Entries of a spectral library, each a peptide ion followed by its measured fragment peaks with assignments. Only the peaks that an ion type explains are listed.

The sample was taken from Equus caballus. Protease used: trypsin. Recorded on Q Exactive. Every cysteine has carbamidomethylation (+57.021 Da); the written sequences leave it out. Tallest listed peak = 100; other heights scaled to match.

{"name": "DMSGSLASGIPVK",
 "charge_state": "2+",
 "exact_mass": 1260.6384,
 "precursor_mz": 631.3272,
 "mz": [104.053,129.102,130.086,145.061,147.113,169.133,197.128,214.082,216.098,219.080,232.093,246.181,247.075,316.096,325.223,329.182,343.234,513.339,600.372,671.408,784.491,871.523,928.547,1015.579],
 "rel": [10,16,12,8,39,26,20,5,3,84,9,11,23,5,4,4,100,5,15,17,5,4,5,8],
 "ann": ["imm(M)","y1-H2O","y1-NH3","internal SG","y1","internal PV-CO","internal PV","internal SGS-H2O","internal ASG","a2","internal SGS","y2","b2","b3-H2O","y3-H2O","internal GSLA","y3","y5","y6","y7","y8","y9","y10","y11"]}
Assignment confidence: 99%

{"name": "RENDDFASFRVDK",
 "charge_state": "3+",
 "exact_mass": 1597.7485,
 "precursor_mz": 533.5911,
 "mz": [112.087,120.081,129.102,130.086,147.113,207.113,235.108,262.140,286.151,391.208,400.194,462.245,498.193,515.221,613.220,630.247,664.377,726.829,727.329,733.398,734.384,749.321,751.409,777.315,805.427,822.446],
 "rel": [4,100,8,10,7,5,5,3,3,4,6,2,5,20,6,68,5,3,4,3,3,3,18,11,3,13],
 "ann": ["imm(R-NH3)","imm(F)","y1-H2O","y1-NH3","y1","internal SF-CO","internal SF","y2","b2","internal SFR","b3","internal ASFR","b4-NH3","b4","b5-NH3","b5","y5","b12²⁺","b12²⁺ iso1","y6-H2O","y6-NH3","a6","y6","b6","y7-NH3","y7"]}
Assignment confidence: 99%

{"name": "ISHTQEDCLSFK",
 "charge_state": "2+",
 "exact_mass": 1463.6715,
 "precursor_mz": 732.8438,
 "mz": [110.072,120.081,129.102,130.086,133.043,147.113,173.128,197.103,225.098,239.114,294.181,320.172,326.145,338.182,381.213,623.778,632.784,654.327,667.295,898.393,953.378,971.389,1009.428,1026.451,1109.490,1127.500],
 "rel": [100,40,42,24,9,36,6,8,34,14,19,13,6,12,19,9,6,8,7,6,5,5,5,8,5,17],
 "ann": ["imm(H)","imm(F)","y1-H2O","y1-NH3","imm(C(cam))","y1","a2","internal SH-CO","internal SH","internal HT","y2","b3-H2O","internal SHT","b3","y3","y10-H2O²⁺","y10²⁺","y5","y11-H2O²⁺","y7","b8-H2O","b8","y8-NH3","y8","y9-H2O","y9"]}
Assignment confidence: 99%